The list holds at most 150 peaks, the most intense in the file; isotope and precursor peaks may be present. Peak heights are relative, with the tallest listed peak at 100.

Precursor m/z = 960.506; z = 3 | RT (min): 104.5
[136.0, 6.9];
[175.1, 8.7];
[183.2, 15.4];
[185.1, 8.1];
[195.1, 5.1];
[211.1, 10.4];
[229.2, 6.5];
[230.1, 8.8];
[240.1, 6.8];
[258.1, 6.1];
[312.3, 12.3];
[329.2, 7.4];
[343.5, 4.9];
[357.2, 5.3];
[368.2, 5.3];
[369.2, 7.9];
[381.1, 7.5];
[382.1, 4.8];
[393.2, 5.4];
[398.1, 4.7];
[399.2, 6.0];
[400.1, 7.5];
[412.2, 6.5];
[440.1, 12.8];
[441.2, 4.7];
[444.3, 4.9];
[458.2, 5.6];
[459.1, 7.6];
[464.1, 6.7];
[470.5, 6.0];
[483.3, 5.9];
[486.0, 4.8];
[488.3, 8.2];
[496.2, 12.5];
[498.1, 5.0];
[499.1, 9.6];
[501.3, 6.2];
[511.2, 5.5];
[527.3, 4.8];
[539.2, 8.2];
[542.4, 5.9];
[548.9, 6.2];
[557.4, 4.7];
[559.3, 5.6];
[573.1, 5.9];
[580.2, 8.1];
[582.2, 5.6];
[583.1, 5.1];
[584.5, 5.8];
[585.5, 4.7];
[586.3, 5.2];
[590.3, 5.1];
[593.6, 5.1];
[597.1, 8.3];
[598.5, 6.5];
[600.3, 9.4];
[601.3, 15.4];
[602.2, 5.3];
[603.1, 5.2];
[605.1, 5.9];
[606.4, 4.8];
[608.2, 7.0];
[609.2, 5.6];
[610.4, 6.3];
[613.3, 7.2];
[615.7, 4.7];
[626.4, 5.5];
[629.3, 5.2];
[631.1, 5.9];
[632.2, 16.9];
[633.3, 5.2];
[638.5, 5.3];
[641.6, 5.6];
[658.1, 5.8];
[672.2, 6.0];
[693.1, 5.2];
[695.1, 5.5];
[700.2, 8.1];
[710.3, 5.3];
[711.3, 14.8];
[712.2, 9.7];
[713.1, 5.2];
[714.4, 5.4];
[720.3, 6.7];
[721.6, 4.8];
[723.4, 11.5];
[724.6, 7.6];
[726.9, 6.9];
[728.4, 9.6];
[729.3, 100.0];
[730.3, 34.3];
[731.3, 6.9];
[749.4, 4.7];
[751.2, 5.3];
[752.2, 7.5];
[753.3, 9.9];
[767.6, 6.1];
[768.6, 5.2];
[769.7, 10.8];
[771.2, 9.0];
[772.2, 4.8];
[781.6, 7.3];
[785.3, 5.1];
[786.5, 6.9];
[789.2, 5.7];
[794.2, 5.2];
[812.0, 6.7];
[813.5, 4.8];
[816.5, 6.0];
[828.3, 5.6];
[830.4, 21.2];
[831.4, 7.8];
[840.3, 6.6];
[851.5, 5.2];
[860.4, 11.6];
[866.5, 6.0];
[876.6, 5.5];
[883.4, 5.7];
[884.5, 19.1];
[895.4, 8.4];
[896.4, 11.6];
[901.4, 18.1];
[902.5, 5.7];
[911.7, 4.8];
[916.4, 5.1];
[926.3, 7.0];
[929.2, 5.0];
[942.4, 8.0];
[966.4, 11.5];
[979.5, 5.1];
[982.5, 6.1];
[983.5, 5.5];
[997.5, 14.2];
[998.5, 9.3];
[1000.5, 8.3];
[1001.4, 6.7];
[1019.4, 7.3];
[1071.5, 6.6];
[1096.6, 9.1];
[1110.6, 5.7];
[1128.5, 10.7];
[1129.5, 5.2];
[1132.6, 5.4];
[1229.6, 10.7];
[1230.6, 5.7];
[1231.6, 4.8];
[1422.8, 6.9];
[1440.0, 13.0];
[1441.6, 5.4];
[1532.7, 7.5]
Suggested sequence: ISGVSGVGAGVIVEGSAPITGAVATPPADDSK
Posterior probability: 99%
PTMs: none; Chemical formula: C124H207N33O45; Calculated monoisotopic mass: 2878.4924 Da; Intensity explained: 35%; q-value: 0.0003; From protein: Translation elongation factor EF1B beta/delta subunit guanine nucleotide exchange domain-containing protein (A0A3Q7EMP9); Protein positions: 67-98; Residues whose order the peaks leave open: I1-G3, G8-A9, G10-V11, E14-P18, P27-A28, D30-K32
Peak identities:
175.1  y3^2
183.2  b2-H2O
230.1  a3
240.1  b3-H2O
258.1  b3
357.2  b4
444.3  b5
464.1  y4
483.3  b6-H2O
501.3  b6
600.3  b7
632.2  y6
633.3  y6 M+1
728.4  b9
729.3  y7
730.3  y7 M+1
769.7  b18^2
830.4  y8
831.4  y8 M+1
866.5  b11-H2O
884.5  b11
901.4  y9
902.5  y9 M+1
982.5  y10-H2O
997.5  b12
1000.5  y10
1001.4  y10 M+1
1071.5  y11
1096.6  b13
1110.6  y12-H2O
1128.5  y12
1129.5  y12 M+1
1229.6  y13
1230.6  y13 M+1

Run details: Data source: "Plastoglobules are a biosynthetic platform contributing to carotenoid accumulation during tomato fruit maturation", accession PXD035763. The sample material stems from Solanum lycopersicum. Sample details: strain: Micro-Tom; material: fruit plastoglobules. Proteolysis: trypsin. Instrument | Orbitrap Exploris 480. Fragments were measured at unit resolution, so match them within 0.5 m/z.